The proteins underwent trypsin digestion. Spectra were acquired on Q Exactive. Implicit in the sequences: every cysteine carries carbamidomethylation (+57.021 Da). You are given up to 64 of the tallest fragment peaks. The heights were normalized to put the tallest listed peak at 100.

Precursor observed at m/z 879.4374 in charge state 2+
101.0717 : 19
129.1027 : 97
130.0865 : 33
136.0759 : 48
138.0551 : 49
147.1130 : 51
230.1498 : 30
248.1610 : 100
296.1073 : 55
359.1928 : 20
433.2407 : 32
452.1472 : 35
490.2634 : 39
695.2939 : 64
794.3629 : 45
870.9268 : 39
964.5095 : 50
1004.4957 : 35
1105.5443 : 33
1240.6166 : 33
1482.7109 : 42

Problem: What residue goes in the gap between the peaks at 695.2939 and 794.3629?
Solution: Between the peaks lies a gap of 99.0690, matching valine (V), for which the residue mass is 99.0684.

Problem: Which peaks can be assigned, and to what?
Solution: 101.0717 -> immonium Q; 129.1027 -> y1-H2O; 130.0865 -> y1-NH3; 136.0759 -> immonium Y; 147.1130 -> y1; 230.1498 -> y2-H2O; 248.1610 -> y2; 296.1073 -> a2; 359.1928 -> y3-NH3; 433.2407 -> y4; 490.2634 -> y5; 695.2939 -> b5; 794.3629 -> b6; 870.9268 -> p-NH3^2; 964.5095 -> y9; 1004.4957 -> b8; 1105.5443 -> b9

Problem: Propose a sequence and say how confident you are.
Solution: CYTNRVPLTYGGQTK
Match confidence: very strong, 99%
Alternative assignments: none close